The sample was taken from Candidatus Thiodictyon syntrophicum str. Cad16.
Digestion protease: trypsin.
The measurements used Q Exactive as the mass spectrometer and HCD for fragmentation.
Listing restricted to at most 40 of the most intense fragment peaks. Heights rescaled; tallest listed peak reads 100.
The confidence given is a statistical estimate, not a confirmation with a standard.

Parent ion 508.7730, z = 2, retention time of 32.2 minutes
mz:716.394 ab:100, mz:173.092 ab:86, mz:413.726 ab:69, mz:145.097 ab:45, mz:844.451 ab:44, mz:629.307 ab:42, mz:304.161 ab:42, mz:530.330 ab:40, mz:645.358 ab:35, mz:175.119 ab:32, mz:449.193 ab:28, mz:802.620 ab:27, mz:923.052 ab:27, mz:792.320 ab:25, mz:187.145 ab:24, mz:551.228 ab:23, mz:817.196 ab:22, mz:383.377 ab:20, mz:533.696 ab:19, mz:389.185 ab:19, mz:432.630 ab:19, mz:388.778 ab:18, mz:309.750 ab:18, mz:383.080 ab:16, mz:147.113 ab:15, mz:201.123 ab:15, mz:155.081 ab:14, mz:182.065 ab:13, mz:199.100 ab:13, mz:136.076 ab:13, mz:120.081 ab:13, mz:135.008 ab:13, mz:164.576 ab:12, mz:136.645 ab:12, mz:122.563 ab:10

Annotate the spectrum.
y6 (716.394) | b2 (173.092) | y7-H2O^2 (413.726) | a2 (145.097) | y7 (844.451) | y2 (304.161) | y4 (530.330) | y5 (645.358) | y1 (175.119) | b2-H2O (155.081)

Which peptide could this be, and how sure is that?
* TAQADLLER (99%)

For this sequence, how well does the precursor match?
Theoretical m/z = 508.7722, thus error = +1.6 ppm.

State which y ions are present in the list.
y1, y2, y4, y5, y6 and y7.

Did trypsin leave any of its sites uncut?
None present.